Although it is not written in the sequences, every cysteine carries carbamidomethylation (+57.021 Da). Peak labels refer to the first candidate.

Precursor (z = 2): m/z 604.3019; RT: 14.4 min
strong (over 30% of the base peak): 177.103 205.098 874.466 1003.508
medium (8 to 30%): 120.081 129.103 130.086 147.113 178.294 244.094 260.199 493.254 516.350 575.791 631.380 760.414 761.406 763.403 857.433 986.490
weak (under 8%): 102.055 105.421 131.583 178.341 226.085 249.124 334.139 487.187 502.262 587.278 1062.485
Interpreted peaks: 147.113 (y1); 260.199 (y2); 516.350 (y4); 631.380 (y5); 760.414 (y6); 874.466 (y7); 1003.508 (y8); 502.262 (y8^2); 575.791 (y9^2); 205.098 (b2); 334.139 (b3); 129.103 (y1-18); 130.086 (y1-17); 857.433 (y7-17); 986.490 (y8-17); 493.254 (y8-18^2); 177.103 (a2); 226.085 (internal-EN-18); 244.094 (internal-EN); 102.055 (imm E); 120.081 (imm F)
Best match: GFENEDQKLK 99%
Formula: C52H82N14O19
Intensity explained: 86%
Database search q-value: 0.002
Species: Homo sapiens
Observed mass: 1206.589 Da

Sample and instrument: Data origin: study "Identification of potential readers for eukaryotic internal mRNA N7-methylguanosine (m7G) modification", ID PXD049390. In terms of species, the sample is from Homo sapiens. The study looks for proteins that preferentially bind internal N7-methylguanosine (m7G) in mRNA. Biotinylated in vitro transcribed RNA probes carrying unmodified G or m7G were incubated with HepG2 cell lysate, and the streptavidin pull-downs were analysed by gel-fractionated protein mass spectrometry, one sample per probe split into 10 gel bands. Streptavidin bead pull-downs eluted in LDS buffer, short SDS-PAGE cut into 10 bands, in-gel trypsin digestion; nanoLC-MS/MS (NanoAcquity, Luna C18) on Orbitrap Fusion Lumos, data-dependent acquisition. Sample details: strain: HepG2; material: cell lysate; extract: biotinylated RNA probe streptavidin pull-down; fraction: gel band 05. The proteins underwent trypsin digestion. The spectra were recorded on Orbitrap Fusion Lumos.